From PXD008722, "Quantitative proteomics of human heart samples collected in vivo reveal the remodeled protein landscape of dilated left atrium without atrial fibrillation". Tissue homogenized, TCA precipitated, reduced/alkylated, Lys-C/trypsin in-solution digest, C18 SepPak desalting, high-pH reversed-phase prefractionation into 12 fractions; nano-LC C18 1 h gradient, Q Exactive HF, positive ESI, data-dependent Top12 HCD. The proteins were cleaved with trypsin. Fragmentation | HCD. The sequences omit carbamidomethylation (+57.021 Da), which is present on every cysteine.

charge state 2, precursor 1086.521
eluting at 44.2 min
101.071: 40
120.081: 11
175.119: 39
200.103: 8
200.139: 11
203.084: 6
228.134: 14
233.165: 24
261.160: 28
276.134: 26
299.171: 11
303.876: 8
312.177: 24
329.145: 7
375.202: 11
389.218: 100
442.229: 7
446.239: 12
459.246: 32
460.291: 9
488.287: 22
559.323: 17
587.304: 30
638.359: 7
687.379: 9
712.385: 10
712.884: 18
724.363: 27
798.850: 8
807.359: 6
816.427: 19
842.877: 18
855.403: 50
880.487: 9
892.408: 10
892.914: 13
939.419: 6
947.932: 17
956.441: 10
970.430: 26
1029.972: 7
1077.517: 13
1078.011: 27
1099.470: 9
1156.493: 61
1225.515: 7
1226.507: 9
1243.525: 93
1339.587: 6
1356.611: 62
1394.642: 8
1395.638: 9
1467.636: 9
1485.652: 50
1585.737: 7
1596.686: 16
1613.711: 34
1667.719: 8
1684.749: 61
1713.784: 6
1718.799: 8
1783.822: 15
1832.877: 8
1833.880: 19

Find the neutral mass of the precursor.
2171.027 Da, the result of (m/z minus 1.00728) times 2.

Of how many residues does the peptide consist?
Residue count: 18.

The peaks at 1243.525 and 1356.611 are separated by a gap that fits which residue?
Gap of 113.086 observed, consistent with residue mass 113.084 for leucine or isoleucine (L/I).

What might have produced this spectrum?
1. IFQVAQELSGEDMHQFHR | confident, 99%

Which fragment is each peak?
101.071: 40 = imm Q
120.081: 11 = imm F
175.119: 39 = y1
200.103: 8 = internal AQ
200.139: 11 = internal QV-CO
203.084: 6 = unknown
228.134: 14 = internal QV
233.165: 24 = a2
261.160: 28 = b2
276.134: 26 = internal FQ
299.171: 11 = internal QVA
303.876: 8 = unknown
312.177: 24 = y2
329.145: 7 = internal AQE
375.202: 11 = internal FQV
389.218: 100 = b3
442.229: 7 = internal AQEL
446.239: 12 = internal FQVA
459.246: 32 = y3
460.291: 9 = a4
488.287: 22 = b4
559.323: 17 = b5
587.304: 30 = y4
638.359: 7 = unknown
687.379: 9 = b6
712.385: 10 = unknown
712.884: 18 = unknown
724.363: 27 = y5
798.850: 8 = y13-NH3²⁺
807.359: 6 = y13²⁺
816.427: 19 = b7
842.877: 18 = y14²⁺
855.403: 50 = y6
880.487: 9 = unknown
892.408: 10 = y15²⁺
892.914: 13 = y15²⁺ iso1
939.419: 6 = unknown
947.932: 17 = y16-NH3²⁺
956.441: 10 = y16²⁺
970.430: 26 = y7
1029.972: 7 = y17²⁺
1077.517: 13 = p-H2O²⁺
1078.011: 27 = p-NH3²⁺
1099.470: 9 = y8
1156.493: 61 = y9
1225.515: 7 = y10-H2O
1226.507: 9 = y10-NH3
1243.525: 93 = y10
1339.587: 6 = y11-NH3
1356.611: 62 = y11
1394.642: 8 = unknown
1395.638: 9 = unknown
1467.636: 9 = y12-H2O
1485.652: 50 = y12
1585.737: 7 = b14
1596.686: 16 = y13-NH3
1613.711: 34 = y13
1667.719: 8 = y14-NH3
1684.749: 61 = y14
1713.784: 6 = b15
1718.799: 8 = unknown
1783.822: 15 = y15
1832.877: 8 = unknown
1833.880: 19 = unknown

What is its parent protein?
Translin-associated protein X (TSNAX, Q99598), residues 101 to 118.

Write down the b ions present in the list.
b2, b3, b4, b5, b6, b7, b14 and b15.